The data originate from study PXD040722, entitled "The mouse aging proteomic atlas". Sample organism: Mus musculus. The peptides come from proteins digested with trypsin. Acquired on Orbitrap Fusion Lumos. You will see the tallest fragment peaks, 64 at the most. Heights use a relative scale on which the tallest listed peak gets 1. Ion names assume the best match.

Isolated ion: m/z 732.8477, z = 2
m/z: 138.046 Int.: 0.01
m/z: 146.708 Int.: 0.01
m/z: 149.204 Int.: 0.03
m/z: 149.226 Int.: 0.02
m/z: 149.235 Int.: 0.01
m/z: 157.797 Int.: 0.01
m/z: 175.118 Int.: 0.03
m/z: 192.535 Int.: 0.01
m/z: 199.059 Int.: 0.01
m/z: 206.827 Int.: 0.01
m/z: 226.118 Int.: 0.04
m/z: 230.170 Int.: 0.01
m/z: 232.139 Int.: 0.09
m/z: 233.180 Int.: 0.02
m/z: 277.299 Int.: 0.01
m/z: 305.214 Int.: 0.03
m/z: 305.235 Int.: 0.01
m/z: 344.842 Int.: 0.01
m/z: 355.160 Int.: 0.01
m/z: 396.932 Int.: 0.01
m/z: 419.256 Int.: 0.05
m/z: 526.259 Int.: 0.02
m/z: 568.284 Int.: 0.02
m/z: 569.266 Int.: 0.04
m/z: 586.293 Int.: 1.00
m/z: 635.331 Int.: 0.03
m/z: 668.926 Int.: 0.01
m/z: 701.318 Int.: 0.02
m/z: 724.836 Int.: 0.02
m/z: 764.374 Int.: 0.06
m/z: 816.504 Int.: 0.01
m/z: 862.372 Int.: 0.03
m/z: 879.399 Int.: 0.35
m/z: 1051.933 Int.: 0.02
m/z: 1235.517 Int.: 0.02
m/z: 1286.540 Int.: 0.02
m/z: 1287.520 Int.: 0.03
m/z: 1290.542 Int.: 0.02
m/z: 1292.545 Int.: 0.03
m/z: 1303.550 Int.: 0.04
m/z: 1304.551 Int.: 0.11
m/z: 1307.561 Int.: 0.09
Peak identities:
175.118: y1
226.118: PQ internal
232.139: y2
305.214: intact tag
355.160: PQE internal
419.256: b1
568.284: y5-H2O
569.266: y5-NH3
586.293: y5
635.331: b3
701.318: y6
764.374: b4
862.372: b5-NH3
879.399: b5
Call: (+304.21)-NSEEDPQEGR
How sure: 99%
Modifications: a TMTpro tag on the N-terminus | Explained intensity: 73% | Backbone bonds with an ion: 6 of 9 | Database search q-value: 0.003 | Organism: Mus musculus | Precursor neutral mass: 1463.681 Da | Order not shown by the fragments: S2-E3, P6-E8